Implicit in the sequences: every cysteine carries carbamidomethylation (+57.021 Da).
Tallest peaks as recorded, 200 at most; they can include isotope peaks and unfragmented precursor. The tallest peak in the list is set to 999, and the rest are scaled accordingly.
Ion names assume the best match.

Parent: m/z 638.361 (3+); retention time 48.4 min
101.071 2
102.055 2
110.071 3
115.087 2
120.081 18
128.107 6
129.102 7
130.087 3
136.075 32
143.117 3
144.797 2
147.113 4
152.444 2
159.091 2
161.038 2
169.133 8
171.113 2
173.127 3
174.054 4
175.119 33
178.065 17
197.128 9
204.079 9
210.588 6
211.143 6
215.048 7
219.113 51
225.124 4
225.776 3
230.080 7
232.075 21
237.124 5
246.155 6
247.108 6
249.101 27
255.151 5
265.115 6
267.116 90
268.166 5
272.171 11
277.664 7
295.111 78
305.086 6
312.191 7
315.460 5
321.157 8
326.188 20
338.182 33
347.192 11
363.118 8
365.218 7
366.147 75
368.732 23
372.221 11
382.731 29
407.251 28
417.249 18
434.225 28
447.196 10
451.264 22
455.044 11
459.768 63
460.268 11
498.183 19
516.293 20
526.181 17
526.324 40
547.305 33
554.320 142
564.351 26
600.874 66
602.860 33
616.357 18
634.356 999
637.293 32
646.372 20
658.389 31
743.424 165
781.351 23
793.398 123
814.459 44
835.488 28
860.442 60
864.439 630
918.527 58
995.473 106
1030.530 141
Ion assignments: 102.055 [imm E], 110.071 [imm H], 120.081 [imm F], 129.102 [y1-H2O+], 130.087 [y1-NH3+], 136.075 [imm Y], 147.113 [y1+], 169.133 [internal PV-CO], 197.128 [internal PV], 211.143 [internal PL], 268.166 [internal APV], 277.664 [b4++], 326.188 [b5++], 347.192 [y3+], 372.221 [y7++], 382.731 [b6++], 407.251 [b3+], 434.225 [y4+], 459.768 [b8-H2O++], 460.268 [b8-H2O++ 13C], 526.324 [a4+], 547.305 [y5+], 554.320 [b4+], 634.356 [b11++], 646.372 [y6+], 743.424 [y7+], 814.459 [y8+], 835.488 [b7+], 918.527 [b8-H2O+]
Peptide: RIHFPLATYAPVISAEK, 99%
Modified residues: none
Elemental formula: C90H141N23O23
Theoretical neutral mass: 1912.0571 Da
Explained intensity: 48%
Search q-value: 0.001
Cleavage: one end was not made by the enzyme
Residues whose order the peaks leave open: R1-H3, T8-Y9, A15-E16

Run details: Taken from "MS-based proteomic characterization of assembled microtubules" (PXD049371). The biological material was derived from Bos taurus. Sample conditions: material: purified brain tubulin; treatment: none (purified tubulin). enzyme=trypsin. Mass spectrometer: Q Exactive HF.